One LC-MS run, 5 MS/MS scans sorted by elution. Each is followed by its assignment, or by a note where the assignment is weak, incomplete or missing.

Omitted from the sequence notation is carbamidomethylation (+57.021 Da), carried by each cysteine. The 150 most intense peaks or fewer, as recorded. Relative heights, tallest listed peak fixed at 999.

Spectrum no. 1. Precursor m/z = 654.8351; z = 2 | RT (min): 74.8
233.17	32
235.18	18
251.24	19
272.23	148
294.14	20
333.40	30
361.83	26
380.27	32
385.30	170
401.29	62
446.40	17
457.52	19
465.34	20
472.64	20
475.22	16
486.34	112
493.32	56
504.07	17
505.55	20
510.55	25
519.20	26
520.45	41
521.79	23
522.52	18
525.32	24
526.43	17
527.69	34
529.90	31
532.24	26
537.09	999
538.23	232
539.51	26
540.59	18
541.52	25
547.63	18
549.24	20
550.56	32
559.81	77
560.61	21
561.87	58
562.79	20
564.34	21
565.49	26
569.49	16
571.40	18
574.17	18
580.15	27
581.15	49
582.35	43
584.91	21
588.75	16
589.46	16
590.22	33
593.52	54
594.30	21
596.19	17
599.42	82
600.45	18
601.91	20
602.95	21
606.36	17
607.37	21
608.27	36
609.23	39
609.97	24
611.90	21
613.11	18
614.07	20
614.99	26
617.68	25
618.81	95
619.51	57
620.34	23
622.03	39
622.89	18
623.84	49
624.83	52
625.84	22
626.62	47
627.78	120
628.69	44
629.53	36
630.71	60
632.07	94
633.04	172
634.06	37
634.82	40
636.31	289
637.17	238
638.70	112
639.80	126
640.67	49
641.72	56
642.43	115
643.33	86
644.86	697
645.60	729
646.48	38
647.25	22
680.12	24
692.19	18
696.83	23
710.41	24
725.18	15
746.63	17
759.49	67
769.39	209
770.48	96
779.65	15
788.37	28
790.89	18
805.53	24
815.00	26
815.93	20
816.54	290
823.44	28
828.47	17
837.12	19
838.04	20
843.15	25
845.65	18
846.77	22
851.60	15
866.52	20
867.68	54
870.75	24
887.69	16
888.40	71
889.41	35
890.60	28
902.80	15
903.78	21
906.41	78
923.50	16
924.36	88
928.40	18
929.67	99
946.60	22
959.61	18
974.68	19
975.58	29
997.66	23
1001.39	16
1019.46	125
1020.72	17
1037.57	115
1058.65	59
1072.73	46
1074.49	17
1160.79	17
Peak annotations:
272.23	y2 +PR
385.30	y3 +L
486.34	y4 +T
599.42	y5 +L
759.49	y6 +C
816.54	y7 +G
929.67	y8 +L
1058.65	y9 +E
493.32	b4
710.41	b6 +GC
823.44	b7 +L
924.36	b8 +T
1037.57	b9 +L
233.17	b2-H2O
532.24	b5-H2O
906.41	b8-H2O
1019.46	b9-H2O
645.60	p-H2O++
600.45	y5 isotope
Ranking:
1. YSELGCLTLPR 0.99

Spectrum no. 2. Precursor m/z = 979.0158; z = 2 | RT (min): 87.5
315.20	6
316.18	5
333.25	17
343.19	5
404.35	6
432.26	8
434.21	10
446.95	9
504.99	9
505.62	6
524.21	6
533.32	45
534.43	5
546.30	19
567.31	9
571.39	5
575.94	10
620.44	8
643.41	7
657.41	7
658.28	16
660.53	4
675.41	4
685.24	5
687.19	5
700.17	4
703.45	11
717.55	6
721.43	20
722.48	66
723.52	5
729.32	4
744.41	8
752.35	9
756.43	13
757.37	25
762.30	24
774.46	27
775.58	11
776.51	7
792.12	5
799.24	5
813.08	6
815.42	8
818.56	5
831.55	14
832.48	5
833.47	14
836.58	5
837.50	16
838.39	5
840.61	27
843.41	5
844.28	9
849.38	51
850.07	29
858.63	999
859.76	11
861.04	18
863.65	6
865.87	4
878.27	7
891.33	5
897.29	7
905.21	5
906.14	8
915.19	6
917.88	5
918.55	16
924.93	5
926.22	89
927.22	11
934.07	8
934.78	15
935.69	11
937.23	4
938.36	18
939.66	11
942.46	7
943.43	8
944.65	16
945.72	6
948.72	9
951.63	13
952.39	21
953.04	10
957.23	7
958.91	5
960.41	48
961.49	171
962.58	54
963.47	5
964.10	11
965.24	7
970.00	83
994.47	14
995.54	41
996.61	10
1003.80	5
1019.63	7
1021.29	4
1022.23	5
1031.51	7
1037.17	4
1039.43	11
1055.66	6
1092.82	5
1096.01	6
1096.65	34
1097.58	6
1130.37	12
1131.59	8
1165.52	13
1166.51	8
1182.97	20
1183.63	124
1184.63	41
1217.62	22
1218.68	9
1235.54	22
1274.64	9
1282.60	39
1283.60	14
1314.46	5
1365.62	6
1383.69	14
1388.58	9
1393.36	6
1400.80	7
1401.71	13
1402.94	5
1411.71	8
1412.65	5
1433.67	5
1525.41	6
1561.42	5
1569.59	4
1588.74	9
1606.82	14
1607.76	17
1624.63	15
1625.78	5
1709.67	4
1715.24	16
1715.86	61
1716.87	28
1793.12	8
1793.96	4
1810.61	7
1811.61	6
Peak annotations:
926.22	b9
970.00	p-H2O++
927.22	b9 isotope
Ranking:
1. GVLVSLNDQISSGYYITK 0.60

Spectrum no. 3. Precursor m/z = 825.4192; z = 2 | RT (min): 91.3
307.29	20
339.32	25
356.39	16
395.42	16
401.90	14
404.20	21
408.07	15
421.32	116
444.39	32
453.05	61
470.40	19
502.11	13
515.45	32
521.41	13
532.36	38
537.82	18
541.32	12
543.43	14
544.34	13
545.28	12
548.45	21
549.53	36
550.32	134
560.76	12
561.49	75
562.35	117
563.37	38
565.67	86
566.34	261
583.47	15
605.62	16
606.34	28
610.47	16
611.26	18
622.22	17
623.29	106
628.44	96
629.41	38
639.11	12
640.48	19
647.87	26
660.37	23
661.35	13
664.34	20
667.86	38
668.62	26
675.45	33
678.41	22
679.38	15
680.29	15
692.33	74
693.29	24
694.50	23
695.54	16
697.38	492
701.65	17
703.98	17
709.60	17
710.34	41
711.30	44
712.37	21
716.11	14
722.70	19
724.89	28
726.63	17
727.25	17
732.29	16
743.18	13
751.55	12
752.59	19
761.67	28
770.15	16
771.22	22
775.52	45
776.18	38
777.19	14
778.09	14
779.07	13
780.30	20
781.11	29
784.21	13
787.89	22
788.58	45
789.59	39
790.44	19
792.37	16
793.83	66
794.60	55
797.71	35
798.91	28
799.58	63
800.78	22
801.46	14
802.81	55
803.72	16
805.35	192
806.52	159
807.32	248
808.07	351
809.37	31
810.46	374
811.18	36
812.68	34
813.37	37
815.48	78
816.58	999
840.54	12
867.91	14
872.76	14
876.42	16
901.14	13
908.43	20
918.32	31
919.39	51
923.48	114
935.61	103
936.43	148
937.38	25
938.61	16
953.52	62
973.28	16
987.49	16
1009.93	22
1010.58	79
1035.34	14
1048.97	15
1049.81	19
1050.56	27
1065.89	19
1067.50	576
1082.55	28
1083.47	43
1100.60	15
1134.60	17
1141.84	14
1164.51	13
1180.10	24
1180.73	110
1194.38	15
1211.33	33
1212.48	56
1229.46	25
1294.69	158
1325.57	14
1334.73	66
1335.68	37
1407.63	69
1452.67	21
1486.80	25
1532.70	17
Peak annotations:
421.32	y3 +NCK
550.32	y4 +E
697.38	y5 +F
810.46	y6 +I
923.48	y7 +I
1010.58	y8 +S
1067.50	y9 +G
1180.73	y10 +L
1294.69	y11 +N
647.87	y11++
953.52	b9
404.20	y3-NH3
532.36	y4-H2O
1050.56	y9-NH3
339.32	b3-NH3
566.34	b5-NH3
623.29	b6-NH3
710.34	b7-NH3
935.61	b9-H2O
1486.80	b13-NH3
816.58	p-H2O++
Ranking:
1. QNLNLGSIIFENCK 0.99

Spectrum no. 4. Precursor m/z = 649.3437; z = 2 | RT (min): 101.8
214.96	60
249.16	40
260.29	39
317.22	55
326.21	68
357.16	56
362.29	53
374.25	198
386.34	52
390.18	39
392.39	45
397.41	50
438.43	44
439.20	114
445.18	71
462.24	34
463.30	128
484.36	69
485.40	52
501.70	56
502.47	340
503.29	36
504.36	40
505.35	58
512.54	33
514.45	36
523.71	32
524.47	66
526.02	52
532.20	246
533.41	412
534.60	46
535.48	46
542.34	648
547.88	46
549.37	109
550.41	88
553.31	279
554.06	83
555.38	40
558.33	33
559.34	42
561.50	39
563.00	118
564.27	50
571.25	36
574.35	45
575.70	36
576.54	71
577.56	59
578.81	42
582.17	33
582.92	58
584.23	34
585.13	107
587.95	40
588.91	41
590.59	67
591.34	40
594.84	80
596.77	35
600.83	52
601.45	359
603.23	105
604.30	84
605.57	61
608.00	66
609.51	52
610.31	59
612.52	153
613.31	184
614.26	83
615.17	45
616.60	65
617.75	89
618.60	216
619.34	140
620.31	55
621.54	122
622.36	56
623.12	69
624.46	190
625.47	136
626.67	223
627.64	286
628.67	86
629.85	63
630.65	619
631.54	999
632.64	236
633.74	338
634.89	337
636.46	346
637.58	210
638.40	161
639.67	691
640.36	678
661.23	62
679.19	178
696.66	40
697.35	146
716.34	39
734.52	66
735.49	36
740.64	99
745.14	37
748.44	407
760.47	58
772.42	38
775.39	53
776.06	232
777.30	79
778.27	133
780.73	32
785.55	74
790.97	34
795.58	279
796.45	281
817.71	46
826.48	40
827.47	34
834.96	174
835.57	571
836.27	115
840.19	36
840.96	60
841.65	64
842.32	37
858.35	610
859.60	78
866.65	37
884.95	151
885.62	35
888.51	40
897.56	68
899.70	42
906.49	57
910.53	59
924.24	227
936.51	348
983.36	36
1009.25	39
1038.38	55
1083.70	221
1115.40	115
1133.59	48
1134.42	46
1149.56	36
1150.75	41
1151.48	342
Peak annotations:
260.29	y2 +IK
374.25	y3 +N
502.47	y4 +Q
601.45	y5 +V
748.44	y6 +F
835.57	y7 +S
936.51	y8 +T
1083.70	y9 +F
542.34	y9++
362.29	b3 +DVF
463.30	b4 +T
697.35	b6 +SF
796.45	b7 +V
1151.48	b10 +QNI
445.18	b4-H2O
532.20	b5-H2O
679.19	b6-H2O
778.27	b7-H2O
906.49	b8-H2O
1133.59	b10-H2O
640.36	p-H2O++
503.29	y4 isotope
Ranking:
1. DVFTSFVQNIK 0.99

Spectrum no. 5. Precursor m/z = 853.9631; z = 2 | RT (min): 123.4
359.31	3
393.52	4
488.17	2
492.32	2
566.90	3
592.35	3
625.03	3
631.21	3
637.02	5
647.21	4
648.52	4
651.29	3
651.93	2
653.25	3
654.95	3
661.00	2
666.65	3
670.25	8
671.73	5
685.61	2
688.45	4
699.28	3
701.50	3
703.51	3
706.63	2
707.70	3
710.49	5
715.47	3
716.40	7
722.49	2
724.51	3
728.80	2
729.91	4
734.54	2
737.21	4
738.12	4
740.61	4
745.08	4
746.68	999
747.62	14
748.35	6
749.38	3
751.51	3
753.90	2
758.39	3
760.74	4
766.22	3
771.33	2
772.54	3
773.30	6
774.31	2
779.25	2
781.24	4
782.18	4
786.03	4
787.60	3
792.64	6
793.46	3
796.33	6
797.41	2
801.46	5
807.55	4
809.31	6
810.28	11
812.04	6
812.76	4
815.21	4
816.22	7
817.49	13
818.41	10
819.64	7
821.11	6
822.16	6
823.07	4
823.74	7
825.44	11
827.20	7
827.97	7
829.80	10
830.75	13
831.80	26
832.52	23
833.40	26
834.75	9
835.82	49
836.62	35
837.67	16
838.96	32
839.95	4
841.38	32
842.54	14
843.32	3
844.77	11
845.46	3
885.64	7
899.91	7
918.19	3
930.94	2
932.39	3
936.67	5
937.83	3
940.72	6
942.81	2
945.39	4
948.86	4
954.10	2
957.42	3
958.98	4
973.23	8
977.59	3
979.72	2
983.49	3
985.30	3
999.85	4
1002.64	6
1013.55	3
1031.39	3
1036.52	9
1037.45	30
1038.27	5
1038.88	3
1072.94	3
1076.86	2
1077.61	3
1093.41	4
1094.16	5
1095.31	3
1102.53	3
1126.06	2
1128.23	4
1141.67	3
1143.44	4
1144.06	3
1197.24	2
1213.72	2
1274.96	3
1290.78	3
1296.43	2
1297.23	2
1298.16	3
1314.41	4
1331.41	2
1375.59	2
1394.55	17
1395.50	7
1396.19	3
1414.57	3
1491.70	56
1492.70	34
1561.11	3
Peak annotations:
1037.45	y9
1491.70	y13
746.68	y13++
1038.27	y9 isotope
1492.70	y13 isotope
Ranking:
1. SQPPFLTEMALVVFK 0.90

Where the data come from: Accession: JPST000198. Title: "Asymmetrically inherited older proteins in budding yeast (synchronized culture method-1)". The sample was obtained from Saccharomyces cerevisiae. Alpha-factor G1 arrest, one synchronized cycle with stable isotope amino acid pulse labelling of new proteins, separation of mother and daughter cells, protein fractionation into up to 24 fractions, LC-MS/MS on LTQ Orbitrap. Proteolytic enzyme: trypsin. The spectra were recorded on LTQ Orbitrap. Fragment masses are of low resolution, good to about 0.5 m/z.